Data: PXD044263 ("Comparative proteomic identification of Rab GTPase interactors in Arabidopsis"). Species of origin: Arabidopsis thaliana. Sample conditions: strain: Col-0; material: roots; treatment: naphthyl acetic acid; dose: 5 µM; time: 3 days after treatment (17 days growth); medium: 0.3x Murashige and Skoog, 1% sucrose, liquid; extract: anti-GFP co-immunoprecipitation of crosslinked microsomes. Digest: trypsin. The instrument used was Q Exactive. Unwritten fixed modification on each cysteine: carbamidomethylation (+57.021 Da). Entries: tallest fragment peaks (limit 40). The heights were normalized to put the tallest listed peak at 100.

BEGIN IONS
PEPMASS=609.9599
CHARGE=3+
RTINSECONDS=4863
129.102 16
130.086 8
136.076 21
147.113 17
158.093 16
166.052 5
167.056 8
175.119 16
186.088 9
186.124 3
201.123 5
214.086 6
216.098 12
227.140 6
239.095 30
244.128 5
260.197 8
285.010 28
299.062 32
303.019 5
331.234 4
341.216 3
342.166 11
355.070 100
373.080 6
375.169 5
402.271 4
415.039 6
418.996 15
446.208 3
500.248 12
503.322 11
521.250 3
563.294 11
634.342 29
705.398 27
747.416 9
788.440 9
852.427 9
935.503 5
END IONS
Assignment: NATNVEEAFM[+15.9949]AMTAAIK
Probability correct: 0.95
Modifications: oxidation on M10; Formula: C77H126N20O27S2; Theoretical neutral mass: 1826.8543 Da; Mass error: +2.0 ppm; Share of listed intensity explained: 31%; Bonds covered: 9 of 16; Observed mass: 1826.858 Da
Annotated peaks: y1-18 at 129.102 | y1-17 at 130.086 | y1 at 147.113 | a2 at 158.093 | b2 at 186.088 | int TAA at 244.128 | y2 at 260.197 | y3 at 331.234 | int AMTA at 375.169 | y4 at 402.271 | b5 at 500.248 | y5 at 503.322 | y7 at 705.398 | y8-64 at 788.440 | y8 at 852.427 | y9-64 at 935.503